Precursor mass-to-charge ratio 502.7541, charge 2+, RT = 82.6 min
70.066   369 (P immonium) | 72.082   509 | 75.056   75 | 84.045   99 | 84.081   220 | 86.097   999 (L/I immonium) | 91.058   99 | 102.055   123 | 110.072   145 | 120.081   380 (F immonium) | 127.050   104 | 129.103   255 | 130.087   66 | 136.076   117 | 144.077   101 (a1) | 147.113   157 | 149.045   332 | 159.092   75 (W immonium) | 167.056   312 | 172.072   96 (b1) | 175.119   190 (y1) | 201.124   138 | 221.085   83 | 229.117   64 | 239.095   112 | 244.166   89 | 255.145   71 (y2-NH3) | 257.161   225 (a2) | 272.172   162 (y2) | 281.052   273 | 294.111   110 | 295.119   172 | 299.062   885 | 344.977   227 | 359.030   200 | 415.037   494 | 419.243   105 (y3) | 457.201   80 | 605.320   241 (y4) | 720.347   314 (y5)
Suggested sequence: [+57.0215]-NLDWFPR
Chance of being right: 0.90
PTMs: carbamidomethylation on the N-terminus | Molecular formula: C47H65N13O12 | Calculated monoisotopic mass: 1003.4876 Da | Precursor error: +6.0 ppm | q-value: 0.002

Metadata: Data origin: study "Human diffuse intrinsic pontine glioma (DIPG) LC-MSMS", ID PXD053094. Taxonomy: Homo sapiens. Digestion enzyme: trypsin. The peptide ions were fragmented by HCD; the mass spectrometer was Q Exactive HF.